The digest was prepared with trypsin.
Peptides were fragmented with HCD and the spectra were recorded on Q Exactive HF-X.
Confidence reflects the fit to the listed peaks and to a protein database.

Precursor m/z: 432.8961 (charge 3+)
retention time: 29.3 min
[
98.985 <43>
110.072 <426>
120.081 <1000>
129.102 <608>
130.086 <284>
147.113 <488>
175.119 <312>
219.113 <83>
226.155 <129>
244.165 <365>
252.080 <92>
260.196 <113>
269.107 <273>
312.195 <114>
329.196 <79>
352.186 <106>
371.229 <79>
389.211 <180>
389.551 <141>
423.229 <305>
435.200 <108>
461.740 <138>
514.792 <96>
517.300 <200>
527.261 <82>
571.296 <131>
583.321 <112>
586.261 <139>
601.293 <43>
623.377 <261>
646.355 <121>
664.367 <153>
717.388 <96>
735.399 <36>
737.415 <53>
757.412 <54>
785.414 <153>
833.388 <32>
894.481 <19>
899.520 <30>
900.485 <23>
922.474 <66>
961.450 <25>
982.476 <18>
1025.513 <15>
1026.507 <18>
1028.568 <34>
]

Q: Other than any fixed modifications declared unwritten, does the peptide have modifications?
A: No, there is none to report.

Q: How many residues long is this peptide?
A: Number of residues: 11.

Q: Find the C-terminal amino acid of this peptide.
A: K (lysine).

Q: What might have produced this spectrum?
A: MHETVRDLAPK
Chance of being right: 0.99

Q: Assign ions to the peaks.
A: 110.072 = imm. H; 129.102 = y1-H2O; 130.086 = y1-NH3; 147.113 = y1; 226.155 = y2-H2O; 244.165 = y2; 269.107 = b2; 435.200 = b7^2; 514.792 = y9^2; 527.261 = b9^2; 583.321 = y10^2; 982.476 = b8; 1028.568 = y9

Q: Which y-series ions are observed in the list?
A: y1, y2, y9 and y10.